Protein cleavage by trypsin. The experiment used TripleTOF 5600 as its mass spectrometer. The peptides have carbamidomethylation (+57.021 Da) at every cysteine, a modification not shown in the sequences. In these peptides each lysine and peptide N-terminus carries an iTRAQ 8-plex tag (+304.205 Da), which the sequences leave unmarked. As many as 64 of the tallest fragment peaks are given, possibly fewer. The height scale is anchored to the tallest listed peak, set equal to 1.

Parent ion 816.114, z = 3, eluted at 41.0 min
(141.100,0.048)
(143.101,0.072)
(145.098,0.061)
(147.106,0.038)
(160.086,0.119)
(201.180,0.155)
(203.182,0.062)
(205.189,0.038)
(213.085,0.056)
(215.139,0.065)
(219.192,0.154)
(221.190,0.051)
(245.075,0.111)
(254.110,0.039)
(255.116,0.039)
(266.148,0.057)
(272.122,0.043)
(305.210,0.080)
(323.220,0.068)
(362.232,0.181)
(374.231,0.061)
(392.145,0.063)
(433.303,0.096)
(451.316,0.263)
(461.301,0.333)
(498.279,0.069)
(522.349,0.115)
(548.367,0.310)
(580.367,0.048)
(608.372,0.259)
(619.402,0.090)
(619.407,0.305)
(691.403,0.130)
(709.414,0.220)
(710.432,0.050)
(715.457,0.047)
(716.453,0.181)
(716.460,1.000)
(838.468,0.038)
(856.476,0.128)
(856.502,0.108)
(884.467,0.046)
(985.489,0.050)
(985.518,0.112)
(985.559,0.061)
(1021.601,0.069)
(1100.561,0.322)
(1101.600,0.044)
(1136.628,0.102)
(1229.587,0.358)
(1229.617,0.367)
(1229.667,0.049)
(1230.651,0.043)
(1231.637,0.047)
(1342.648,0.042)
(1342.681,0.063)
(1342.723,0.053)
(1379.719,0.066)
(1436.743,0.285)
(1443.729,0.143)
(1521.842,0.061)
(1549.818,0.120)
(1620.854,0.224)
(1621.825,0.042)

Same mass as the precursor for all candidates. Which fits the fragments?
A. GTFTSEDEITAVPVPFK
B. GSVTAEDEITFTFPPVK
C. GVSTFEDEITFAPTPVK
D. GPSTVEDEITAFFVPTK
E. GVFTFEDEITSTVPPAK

Option: E; peptide: GVFTFEDEITSTVPPAK. Per candidate, the matched b and y ions number 2 for A, 2 for B, 4 for C, 2 for D and 14 for E.

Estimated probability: 0.99
Fragment ions:
ion	m/z
y1	451.316
y2	522.349
y3	619.407
y4	716.460
b1	362.232
b2	461.301
b3	608.372
b4	709.414
b5	856.476
b6	985.518
b7	1100.561
b8	1229.587
b9	1342.681
b10	1443.729
b4-18	691.403
b5-18	838.468
a2	433.303
a3	580.367
IT internal	215.139
ED internal	245.075
PPA internal	266.148
FED internal	392.145
cleaved tag	305.210